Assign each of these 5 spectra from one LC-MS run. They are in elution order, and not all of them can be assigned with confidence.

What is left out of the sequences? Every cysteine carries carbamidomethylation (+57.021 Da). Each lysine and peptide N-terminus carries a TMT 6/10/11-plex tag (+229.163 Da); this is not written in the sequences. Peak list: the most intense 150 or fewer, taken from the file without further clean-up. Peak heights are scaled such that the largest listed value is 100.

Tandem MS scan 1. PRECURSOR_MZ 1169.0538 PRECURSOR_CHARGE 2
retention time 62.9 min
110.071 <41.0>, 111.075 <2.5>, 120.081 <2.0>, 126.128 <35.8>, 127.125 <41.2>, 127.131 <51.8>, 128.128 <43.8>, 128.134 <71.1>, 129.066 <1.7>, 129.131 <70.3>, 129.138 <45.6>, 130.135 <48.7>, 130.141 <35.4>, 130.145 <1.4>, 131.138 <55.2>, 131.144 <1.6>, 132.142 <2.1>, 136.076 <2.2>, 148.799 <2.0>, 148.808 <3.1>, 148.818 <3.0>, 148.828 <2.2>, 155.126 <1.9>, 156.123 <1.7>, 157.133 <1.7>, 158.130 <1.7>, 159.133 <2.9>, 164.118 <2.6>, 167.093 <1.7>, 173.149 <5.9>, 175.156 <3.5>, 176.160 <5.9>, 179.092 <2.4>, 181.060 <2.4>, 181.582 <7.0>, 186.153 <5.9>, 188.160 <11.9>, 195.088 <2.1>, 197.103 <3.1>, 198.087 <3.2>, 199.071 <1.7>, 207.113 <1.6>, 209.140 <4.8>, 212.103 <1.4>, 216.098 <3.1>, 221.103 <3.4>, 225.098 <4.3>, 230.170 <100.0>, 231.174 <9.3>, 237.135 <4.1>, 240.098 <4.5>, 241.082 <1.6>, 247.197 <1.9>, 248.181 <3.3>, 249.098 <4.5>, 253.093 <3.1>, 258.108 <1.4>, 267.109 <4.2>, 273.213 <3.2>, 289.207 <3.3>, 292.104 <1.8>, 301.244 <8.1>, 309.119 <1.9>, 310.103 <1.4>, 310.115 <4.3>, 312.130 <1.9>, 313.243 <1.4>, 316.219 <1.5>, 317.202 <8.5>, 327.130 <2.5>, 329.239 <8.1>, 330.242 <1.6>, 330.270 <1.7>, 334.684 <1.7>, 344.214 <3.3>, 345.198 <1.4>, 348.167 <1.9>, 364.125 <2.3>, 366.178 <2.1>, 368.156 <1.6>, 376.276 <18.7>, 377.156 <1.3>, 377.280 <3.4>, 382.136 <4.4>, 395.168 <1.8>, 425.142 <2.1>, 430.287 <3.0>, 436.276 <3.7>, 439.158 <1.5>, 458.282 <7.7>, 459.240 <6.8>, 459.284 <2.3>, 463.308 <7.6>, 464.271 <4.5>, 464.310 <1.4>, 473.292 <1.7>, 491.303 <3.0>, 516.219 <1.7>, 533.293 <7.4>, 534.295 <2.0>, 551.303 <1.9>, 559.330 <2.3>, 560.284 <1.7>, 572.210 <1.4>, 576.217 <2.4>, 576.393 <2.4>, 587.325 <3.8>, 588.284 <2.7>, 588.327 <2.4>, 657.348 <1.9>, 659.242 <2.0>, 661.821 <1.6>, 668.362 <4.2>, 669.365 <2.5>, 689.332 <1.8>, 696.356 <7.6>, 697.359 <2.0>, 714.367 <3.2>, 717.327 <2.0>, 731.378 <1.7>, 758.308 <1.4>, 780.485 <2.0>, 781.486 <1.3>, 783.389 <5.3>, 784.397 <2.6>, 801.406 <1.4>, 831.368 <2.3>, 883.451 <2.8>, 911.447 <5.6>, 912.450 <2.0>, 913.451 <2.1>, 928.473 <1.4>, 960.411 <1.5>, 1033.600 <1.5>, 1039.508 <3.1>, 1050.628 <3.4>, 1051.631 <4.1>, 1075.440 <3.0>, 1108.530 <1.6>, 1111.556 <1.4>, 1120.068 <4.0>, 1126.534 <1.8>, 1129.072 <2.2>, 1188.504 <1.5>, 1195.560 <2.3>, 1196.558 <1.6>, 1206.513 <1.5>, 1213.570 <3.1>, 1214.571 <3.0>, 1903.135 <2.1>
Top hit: VEES(+79.97)QECDRNGFISK as its M+1 isotope
Certainty: 0.99
Other contenders: n/a
Elemental formula: C89[13C]8H157N24[15N]2O36PS
Theoretical neutral mass: 2335.0921 Da
Bonds covered: 8 of 14
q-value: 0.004
Protein match: Protein phosphatase PPM4, putative (PF3D7_1249300, Q8I4U1)
Residues: 184-198
Labelled peaks:
* 230.17 = intact tag
* 128.13 = tag reporter
* 129.13 = tag reporter
* 131.14 = tag reporter
* 127.13 = tag reporter
* 130.14 = tag reporter
* 129.14 = tag reporter
* 128.13 = tag reporter
* 127.13 = tag reporter
* 126.13 = tag reporter
* 130.14 = tag reporter
* 376.28 = y(1)
* 231.17 = intact tag isotope
* 329.24 = b(1)
* 301.24 = a(1)
* 458.28 = b(2)
* 463.31 = y(2)
* 783.39 = y(11)-17^2
* 1051.63 = y(7) isotope
* 587.33 = b(3)
* 1050.63 = y(7)
* 377.28 = y(1) isotope
* 430.29 = a(2)
* 576.39 = y(3)
* 588.33 = b(3) isotope
* 459.28 = b(2) isotope
* 559.33 = a(3)
* 913.45 = b(6)-98
* 132.14 = tag reporter isotope
* 120.08 = imm. F
* 780.49 = y(5)
* 330.24 = b(1) isotope
* 131.14 = tag reporter
* 1033.60 = y(7)-17
* 1188.50 = b(8)-98
* 130.15 = tag reporter
* 464.31 = y(2) isotope
* 781.49 = y(5) isotope

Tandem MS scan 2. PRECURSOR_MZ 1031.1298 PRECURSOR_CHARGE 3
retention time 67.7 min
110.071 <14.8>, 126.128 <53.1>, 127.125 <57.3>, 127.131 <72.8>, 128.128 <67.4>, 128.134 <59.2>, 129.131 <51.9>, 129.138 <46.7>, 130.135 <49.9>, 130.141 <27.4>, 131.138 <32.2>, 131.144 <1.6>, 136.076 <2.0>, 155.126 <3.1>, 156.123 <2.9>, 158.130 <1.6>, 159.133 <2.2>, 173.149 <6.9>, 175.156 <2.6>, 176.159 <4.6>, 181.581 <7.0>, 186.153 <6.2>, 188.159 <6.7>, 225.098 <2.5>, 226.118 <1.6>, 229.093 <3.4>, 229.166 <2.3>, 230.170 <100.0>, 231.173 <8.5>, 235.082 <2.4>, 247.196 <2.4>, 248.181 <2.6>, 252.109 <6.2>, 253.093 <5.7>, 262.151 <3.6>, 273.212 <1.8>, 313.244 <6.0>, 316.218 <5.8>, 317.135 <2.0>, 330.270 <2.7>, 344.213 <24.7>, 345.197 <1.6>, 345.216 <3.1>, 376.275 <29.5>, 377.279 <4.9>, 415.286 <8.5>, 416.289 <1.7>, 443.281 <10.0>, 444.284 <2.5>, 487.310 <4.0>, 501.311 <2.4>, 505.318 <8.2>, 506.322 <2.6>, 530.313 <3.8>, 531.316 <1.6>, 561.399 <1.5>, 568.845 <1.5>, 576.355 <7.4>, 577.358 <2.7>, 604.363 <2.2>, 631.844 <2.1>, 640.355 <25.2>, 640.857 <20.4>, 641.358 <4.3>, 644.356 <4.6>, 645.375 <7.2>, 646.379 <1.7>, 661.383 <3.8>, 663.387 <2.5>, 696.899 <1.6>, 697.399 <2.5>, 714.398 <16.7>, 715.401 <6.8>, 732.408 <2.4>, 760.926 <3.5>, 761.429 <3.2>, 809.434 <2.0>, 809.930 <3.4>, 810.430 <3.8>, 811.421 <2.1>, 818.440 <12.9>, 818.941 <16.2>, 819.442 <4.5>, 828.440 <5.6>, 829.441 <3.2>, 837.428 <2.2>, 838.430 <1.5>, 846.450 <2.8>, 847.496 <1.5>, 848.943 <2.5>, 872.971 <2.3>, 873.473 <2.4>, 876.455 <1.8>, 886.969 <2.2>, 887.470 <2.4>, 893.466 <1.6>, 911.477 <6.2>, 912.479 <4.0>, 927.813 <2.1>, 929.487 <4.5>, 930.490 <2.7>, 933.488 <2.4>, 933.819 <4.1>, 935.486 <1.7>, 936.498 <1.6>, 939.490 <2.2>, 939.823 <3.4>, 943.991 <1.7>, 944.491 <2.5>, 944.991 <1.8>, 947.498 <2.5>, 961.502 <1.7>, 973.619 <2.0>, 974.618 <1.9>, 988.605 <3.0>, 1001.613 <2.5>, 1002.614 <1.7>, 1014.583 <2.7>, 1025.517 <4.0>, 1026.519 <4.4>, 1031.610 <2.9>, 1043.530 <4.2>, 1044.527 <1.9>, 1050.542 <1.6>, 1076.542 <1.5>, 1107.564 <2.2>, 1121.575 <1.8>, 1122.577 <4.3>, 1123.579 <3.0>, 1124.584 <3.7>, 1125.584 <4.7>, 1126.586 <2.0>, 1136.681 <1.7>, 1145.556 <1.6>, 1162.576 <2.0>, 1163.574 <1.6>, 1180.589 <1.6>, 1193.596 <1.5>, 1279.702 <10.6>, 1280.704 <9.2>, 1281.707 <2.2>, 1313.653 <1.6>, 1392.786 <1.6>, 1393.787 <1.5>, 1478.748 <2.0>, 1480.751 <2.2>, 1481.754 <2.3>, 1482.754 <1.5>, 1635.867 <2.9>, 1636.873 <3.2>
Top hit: NVSNKYDIQDHNT(+79.97)NS(+79.97)S(+79.97)AEK
Certainty: 0.98
Other contenders: n/a
Elemental formula: C112[13C]12H201N31[15N]3O51P3
Theoretical neutral mass: 3090.3706 Da
Precursor mass error: -1.0 ppm
Bonds covered: 14 of 18
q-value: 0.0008
Protein match: Tyrosine kinase-like protein (PF3D7_1349300, Q8IDK6)
Residues: 403-421
Labelled peaks:
* 230.17 = intact tag
* 127.13 = tag reporter
* 128.13 = tag reporter
* 128.13 = tag reporter
* 127.13 = tag reporter
* 126.13 = tag reporter
* 129.13 = tag reporter
* 130.14 = tag reporter
* 129.14 = tag reporter
* 131.14 = tag reporter
* 376.28 = y(1)
* 130.14 = tag reporter
* 640.36 = b(7)^2
* 344.21 = b(1)
* 640.86 = b(7)^2 isotope
* 818.94 = b(10)^2 isotope
* 110.07 = imm. H
* 818.44 = b(10)^2
* 1279.70 = b(7)
* 443.28 = b(2)
* 1280.70 = b(7) isotope
* 415.29 = a(2)
* 231.17 = intact tag isotope
* 505.32 = y(2)
* 576.36 = y(3)
* 645.38 = y(4)-98
* 316.22 = a(1)
* 377.28 = y(1) isotope
* 644.36 = b(4)
* 819.44 = b(10)^2 2nd isotope
* 641.36 = b(7)^2 2nd isotope
* 487.31 = y(2)-18
* 810.43 = b(10)-17^2 isotope
* 530.31 = b(3)
* 760.93 = b(9)^2
* 809.93 = b(10)-17^2
* 1636.87 = b(10) isotope
* 761.43 = b(9)^2 isotope
* 345.22 = b(1) isotope
* 1635.87 = b(10)
* 577.36 = y(3) isotope
* 506.32 = y(2) isotope
* 944.49 = b(12)^2 isotope
* 1001.61 = b(5)
* 444.28 = b(2) isotope
* 697.40 = b(8)^2 isotope
* 887.47 = b(11)^2 isotope
* 501.31 = b(5)^2
* 886.97 = b(11)^2
* 1281.71 = b(7) 2nd isotope
* 631.84 = b(7)-17^2
* 973.62 = a(5)
* 809.43 = b(10)-18^2
* 136.08 = imm. Y
* 974.62 = a(5) isotope
* 944.99 = b(12)^2 2nd isotope
* 416.29 = a(2) isotope
* 646.38 = y(4)-98 isotope
* 943.99 = b(12)^2
* 1002.61 = b(5) isotope
* 935.49 = b(12)-17^2
* 1392.79 = b(8)
* 131.14 = tag reporter
* 696.90 = b(8)^2
* 531.32 = b(3) isotope
* 1393.79 = b(8) isotope

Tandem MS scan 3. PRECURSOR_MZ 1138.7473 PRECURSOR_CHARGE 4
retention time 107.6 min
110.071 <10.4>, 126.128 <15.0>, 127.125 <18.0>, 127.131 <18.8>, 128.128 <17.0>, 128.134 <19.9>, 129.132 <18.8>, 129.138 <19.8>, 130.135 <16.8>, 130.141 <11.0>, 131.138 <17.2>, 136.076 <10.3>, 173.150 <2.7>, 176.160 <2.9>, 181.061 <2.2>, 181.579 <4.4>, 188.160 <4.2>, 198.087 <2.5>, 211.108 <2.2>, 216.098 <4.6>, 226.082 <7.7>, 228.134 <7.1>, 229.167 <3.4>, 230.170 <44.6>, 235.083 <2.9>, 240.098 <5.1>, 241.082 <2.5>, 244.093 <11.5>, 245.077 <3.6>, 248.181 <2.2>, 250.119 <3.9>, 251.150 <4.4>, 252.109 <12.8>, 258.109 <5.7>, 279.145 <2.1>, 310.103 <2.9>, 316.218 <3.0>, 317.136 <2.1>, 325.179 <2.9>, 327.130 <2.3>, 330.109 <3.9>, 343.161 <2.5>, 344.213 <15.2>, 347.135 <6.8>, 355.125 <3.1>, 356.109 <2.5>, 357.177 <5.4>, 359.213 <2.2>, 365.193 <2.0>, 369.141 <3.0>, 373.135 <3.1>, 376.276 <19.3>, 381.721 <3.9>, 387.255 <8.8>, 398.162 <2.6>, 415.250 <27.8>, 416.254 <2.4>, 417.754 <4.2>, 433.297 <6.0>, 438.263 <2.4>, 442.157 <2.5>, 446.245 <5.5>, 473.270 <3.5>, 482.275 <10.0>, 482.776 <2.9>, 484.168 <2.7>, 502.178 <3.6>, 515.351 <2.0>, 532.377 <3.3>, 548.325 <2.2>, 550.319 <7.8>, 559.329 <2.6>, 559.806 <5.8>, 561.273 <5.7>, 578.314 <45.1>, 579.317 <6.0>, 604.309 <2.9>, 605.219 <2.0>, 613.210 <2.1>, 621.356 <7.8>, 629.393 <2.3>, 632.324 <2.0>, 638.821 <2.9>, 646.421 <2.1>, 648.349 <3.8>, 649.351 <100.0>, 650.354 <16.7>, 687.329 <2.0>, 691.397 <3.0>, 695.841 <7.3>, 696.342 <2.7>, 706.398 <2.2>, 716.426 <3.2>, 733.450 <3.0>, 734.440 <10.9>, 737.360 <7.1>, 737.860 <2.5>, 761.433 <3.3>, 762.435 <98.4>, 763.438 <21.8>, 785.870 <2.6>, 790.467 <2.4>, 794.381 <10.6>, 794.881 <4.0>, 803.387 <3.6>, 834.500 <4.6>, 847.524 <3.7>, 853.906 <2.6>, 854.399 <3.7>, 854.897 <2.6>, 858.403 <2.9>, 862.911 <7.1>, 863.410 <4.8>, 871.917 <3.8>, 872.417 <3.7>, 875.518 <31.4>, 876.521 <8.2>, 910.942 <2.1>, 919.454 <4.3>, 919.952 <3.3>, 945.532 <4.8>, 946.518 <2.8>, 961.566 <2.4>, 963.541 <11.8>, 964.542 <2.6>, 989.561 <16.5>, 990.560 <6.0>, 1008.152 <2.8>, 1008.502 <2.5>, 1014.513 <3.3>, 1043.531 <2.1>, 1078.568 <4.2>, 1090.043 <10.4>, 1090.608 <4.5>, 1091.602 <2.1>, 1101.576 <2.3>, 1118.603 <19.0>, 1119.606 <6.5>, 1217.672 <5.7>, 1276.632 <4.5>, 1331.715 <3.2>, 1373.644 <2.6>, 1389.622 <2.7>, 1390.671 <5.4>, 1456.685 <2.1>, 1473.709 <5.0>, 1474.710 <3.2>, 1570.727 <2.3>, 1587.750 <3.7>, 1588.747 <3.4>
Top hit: NAYALINEVNY(+79.97)S(+79.97)QEDEQEVIHNTNS(+79.97)EDETSNRK
Certainty: 0.95
Other contenders: n/a
Elemental formula: C175[13C]8H288N49[15N]2O78P3
Theoretical neutral mass: 4550.9559 Da
Precursor mass error: +0.9 ppm
Bonds covered: 18 of 32
Protein match: Uncharacterized protein PF3D7_1205000 (PF3D7_1205000, Q8I5Z5)
Residues: 31-63
Labelled peaks:
* 649.35 = b(4)
* 762.44 = b(5)
* 578.31 = b(3)
* 230.17 = intact tag
* 875.52 = b(6)
* 415.25 = b(2)
* 763.44 = b(5) isotope
* 128.13 = tag reporter
* 129.14 = tag reporter
* 376.28 = y(1)
* 1118.60 = b(8)
* 129.13 = tag reporter
* 127.13 = tag reporter
* 127.13 = tag reporter
* 131.14 = tag reporter
* 128.13 = tag reporter
* 130.14 = tag reporter
* 650.35 = b(4) isotope
* 989.56 = b(7)
* 344.21 = b(1)
* 126.13 = tag reporter
* 252.11 = internal HN
* 963.54 = y(6)
* 244.09 = internal NE
* 130.14 = tag reporter
* 734.44 = a(5)
* 110.07 = imm. H
* 136.08 = imm. Y
* 482.28 = y(6)^2
* 387.26 = a(2)
* 876.52 = b(6) isotope
* 621.36 = a(4)
* 550.32 = a(3)
* 226.08 = internal NE-18
* 695.84 = y(10)-98^2
* 228.13 = internal IN
* 1119.61 = b(8) isotope
* 579.32 = b(3) isotope
* 990.56 = b(7) isotope
* 258.11 = internal QE
* 1217.67 = b(9)
* 357.18 = internal INE
* 1390.67 = y(10)-98
* 240.10 = internal QE-18
* 945.53 = y(6)-18
* 216.10 = internal NT
* 834.50 = y(5)
* 1090.61 = a(8)
* 1276.63 = y(9)-98
* 251.15 = internal IH
* 1078.57 = y(7)
* 417.75 = y(5)^2
* 871.92 = y(13)-98^2
* 872.42 = y(13)-98^2 isotope
* 847.52 = a(6)
* 803.39 = y(12)-98^2
* 502.18 = internal QEDE
* 245.08 = internal ED
* 473.27 = y(6)-18^2
* 532.38 = y(2)
* 1331.72 = b(10)
* 716.43 = y(4)-17
* 355.13 = internal QED-18
* 373.14 = internal QED
* 733.45 = y(4)
* 316.22 = a(1)
* 604.31 = y(8)^2
* 638.82 = y(9)-98^2
* 482.78 = y(6)^2 isotope
* 946.52 = y(6)-17
* 696.34 = y(10)-98^2 isotope
* 964.54 = y(6) isotope
* 343.16 = internal NEV
* 198.09 = internal NT-18
* 961.57 = a(7)
* 416.25 = b(2) isotope
* 629.39 = y(3)-17
* 1101.58 = b(8)-17
* 646.42 = y(3)
* 1091.60 = a(8) isotope
* 515.35 = y(2)-17
* 632.32 = b(4)-17
* 365.19 = internal IHN

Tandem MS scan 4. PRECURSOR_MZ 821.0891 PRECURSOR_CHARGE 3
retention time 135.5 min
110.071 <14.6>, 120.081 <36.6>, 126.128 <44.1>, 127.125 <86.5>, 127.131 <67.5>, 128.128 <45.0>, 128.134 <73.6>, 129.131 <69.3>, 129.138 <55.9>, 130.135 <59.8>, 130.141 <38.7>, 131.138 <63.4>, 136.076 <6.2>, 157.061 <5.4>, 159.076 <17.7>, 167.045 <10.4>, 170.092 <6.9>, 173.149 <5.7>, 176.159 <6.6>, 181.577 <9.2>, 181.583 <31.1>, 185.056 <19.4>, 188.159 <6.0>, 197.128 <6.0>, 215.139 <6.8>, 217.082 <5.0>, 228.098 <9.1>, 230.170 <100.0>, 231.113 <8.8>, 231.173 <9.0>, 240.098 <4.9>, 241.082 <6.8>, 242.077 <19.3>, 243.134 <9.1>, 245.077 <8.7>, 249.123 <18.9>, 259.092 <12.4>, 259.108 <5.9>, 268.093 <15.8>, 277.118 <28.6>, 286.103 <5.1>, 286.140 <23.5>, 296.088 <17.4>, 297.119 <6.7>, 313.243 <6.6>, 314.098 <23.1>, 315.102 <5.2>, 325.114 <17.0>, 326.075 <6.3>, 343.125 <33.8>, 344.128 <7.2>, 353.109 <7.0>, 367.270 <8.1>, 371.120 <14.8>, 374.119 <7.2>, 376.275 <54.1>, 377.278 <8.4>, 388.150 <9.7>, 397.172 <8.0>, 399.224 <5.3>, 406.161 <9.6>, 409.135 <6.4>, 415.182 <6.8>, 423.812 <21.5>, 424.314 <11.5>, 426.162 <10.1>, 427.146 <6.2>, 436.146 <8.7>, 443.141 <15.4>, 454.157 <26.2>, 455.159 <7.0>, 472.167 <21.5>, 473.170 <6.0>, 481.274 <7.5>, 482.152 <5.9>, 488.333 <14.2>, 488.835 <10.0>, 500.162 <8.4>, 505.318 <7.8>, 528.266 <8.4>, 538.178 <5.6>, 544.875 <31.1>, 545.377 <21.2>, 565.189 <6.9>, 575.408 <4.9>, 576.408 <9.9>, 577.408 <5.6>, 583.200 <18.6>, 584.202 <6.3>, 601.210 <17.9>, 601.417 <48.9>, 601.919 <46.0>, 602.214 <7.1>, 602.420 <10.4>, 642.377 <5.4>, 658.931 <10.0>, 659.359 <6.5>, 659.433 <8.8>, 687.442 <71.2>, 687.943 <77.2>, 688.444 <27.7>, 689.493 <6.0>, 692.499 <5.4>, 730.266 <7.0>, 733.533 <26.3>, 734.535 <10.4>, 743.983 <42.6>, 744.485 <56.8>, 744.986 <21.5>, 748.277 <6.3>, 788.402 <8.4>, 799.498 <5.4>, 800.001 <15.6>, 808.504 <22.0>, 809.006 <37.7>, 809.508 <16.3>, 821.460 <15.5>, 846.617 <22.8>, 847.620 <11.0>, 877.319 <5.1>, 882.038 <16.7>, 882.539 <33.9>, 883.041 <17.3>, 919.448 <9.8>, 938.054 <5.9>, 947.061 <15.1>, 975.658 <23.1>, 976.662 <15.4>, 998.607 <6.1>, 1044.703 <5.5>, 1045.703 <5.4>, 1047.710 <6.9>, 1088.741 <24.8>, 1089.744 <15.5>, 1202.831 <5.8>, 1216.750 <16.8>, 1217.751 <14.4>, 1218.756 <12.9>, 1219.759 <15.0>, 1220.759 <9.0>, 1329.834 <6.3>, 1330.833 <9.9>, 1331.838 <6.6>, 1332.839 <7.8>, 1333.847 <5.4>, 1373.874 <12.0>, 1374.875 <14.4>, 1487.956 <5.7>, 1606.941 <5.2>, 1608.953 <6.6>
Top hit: S(+79.97)S(+79.97)S(+79.97)VDSKPEIKK
Certainty: 0.10
Other contenders: S(+79.97)S(+79.97)SVDS(+79.97)KPEIKK (confidence 0.05); S(+79.97)SS(+79.97)VDS(+79.97)KPEIKK (confidence 0.05)
Labelled peaks (first sequence):
* 230.17 = intact tag
* 127.13 = tag reporter
* 128.13 = tag reporter
* 129.13 = tag reporter
* 127.13 = tag reporter
* 131.14 = tag reporter
* 130.14 = tag reporter
* 129.14 = tag reporter
* 376.28 = y(1)
* 128.13 = tag reporter
* 126.13 = tag reporter
* 130.14 = tag reporter
* 733.53 = y(2)
* 975.66 = y(4)
* 846.62 = y(3)
* 423.81 = y(3)^2
* 976.66 = y(4) isotope
* 488.33 = y(4)^2
* 424.31 = y(3)^2 isotope
* 847.62 = y(3) isotope
* 734.54 = y(2) isotope
* 488.84 = y(4)^2 isotope
* 231.17 = intact tag isotope
* 377.28 = y(1) isotope
* 367.27 = y(2)^2
* 397.17 = b(1)

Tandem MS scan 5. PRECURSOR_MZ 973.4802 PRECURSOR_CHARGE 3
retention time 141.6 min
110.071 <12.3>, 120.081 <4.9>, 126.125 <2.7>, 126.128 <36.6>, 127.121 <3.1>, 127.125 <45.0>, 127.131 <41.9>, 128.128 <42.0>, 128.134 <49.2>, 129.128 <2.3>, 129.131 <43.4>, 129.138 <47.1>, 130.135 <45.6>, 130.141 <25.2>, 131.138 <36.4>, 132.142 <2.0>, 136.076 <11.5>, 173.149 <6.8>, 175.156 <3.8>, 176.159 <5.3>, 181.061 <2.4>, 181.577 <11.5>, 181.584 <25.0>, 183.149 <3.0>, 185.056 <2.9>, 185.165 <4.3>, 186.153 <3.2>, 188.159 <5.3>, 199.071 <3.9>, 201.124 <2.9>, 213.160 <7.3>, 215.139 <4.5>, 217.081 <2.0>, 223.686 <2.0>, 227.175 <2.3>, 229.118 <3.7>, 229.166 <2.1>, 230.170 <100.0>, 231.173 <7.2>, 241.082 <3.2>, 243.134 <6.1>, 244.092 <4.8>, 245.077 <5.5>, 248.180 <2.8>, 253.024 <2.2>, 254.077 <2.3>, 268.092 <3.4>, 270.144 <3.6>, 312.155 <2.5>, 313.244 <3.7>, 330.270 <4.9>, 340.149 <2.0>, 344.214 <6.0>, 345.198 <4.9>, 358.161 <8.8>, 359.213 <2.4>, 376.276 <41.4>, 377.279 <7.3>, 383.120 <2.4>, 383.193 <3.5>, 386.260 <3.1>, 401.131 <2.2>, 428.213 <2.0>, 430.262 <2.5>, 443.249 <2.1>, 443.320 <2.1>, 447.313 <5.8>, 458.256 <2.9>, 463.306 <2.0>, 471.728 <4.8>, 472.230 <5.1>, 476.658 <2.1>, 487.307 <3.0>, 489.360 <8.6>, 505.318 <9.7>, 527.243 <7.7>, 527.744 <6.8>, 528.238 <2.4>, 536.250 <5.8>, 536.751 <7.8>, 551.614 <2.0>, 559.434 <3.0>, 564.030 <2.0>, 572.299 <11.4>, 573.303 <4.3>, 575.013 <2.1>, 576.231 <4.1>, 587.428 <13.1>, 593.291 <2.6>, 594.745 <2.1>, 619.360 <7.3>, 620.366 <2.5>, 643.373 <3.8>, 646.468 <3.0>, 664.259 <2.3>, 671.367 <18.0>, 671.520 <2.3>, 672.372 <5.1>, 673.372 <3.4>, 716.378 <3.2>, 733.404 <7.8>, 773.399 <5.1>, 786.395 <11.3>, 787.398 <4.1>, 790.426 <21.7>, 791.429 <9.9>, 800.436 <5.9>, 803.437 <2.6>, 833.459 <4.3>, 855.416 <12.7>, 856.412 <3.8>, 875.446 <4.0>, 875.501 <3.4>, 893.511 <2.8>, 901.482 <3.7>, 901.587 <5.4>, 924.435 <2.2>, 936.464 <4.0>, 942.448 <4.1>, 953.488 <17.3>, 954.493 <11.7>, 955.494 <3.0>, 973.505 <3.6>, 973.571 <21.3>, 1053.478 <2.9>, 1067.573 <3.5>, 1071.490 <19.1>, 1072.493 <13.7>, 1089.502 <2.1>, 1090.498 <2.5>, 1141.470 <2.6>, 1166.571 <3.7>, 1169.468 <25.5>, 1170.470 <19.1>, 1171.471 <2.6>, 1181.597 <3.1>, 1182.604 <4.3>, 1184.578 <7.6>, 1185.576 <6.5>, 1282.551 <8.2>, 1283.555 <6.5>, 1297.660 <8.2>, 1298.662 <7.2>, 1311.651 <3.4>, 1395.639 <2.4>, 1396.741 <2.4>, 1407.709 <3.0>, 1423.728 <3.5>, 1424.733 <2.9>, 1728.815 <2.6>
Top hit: NNNVDS(+79.97)SEILVLEDIYGNNEK as its M+1 isotope
Certainty: 0.85
Other contenders: NNNVDSS(+79.97)EILVLEDIYGNNEK as its M+1 isotope (confidence 0.10)
Elemental formula: C116[13C]8H200N29[15N]2O47P
Theoretical neutral mass: 2916.4160 Da
Bonds covered: 16 of 20
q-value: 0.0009
Protein match: Uncharacterized protein (PF3D7_1217700, Q8I5N1)
Residues: 267-287
Labelled peaks (first sequence):
* 230.17 = intact tag
* 128.13 = tag reporter
* 129.14 = tag reporter
* 130.14 = tag reporter
* 127.13 = tag reporter
* 129.13 = tag reporter
* 128.13 = tag reporter
* 127.13 = tag reporter
* 376.28 = y(1)
* 126.13 = tag reporter
* 131.14 = tag reporter
* 1169.47 = b(8)
* 130.14 = tag reporter
* 790.43 = y(5)
* 1170.47 = b(8) isotope
* 1071.49 = b(8)-98
* 671.37 = b(4)
* 953.49 = y(6)
* 1072.49 = b(8)-98 isotope
* 855.42 = b(6)-98
* 954.49 = y(6) isotope
* 136.08 = imm. Y
* 572.30 = b(3)
* 786.40 = b(5)
* 791.43 = y(5) isotope
* 505.32 = y(2)
* 358.16 = internal LED
* 1282.55 = b(9)
* 1297.66 = b(10)-98
* 733.40 = y(4)
* 1184.58 = b(9)-98
* 377.28 = y(1) isotope
* 619.36 = y(3)
* 231.17 = intact tag isotope
* 1298.66 = b(10)-98 isotope
* 1283.56 = b(9) isotope
* 1185.58 = b(9)-98 isotope
* 344.21 = b(1)
* 672.37 = b(4) isotope
* 773.40 = y(5)-17
* 573.30 = b(3) isotope
* 1182.60 = y(8) isotope
* 787.40 = b(5) isotope
* 942.45 = b(7)-98
* 936.46 = y(6)-17
* 643.37 = a(4)
* 856.41 = b(6)-98 isotope
* 1423.73 = y(10)
* 673.37 = b(4) 2nd isotope
* 716.38 = y(4)-17
* 1181.60 = y(8)
* 127.12 = tag reporter
* 487.31 = y(2)-18
* 955.49 = y(6) 2nd isotope
* 458.26 = b(2)
* 1424.73 = y(10) isotope
* 126.13 = tag reporter
* 1141.47 = a(8)
* 1171.47 = b(8) 2nd isotope
* 430.26 = a(2)
* 620.37 = y(3) isotope
* 1395.64 = b(10)
* 129.13 = tag reporter
* 443.25 = internal SEIL
* 340.15 = internal LED-18
* 132.14 = tag reporter isotope

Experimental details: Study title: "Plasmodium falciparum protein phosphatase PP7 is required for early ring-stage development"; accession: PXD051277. Origin (species): Plasmodium falciparum 3D7. The study examines the role of the calcium-dependent phosphatase PP7 in asexual blood-stage Plasmodium falciparum using a rapamycin-inducible DiCre gene disruption line. Schizonts from vehicle (DMSO) and rapamycin-treated PP7-HA:loxP parasites (five replicates each) were pooled into one TMT10plex set for phosphoproteomics, so each run mixes both conditions. Recorded for this sample: strain: 3D7 DiCre PP7-HA:loxP; material: schizonts (saponin-lysed parasite pellet); medium: RPMI 1640 with Albumax II in human erythrocytes; extract: SMOAC phosphopeptide enrichment, basic reversed-phase fractionation; tmt channels: vehicle (DMSO) vs rapamycin-induced PP7 disruption, 5 each; fraction: fraction 4. Digestion protease: trypsin. Instrument: Orbitrap Eclipse (fragmentation by HCD).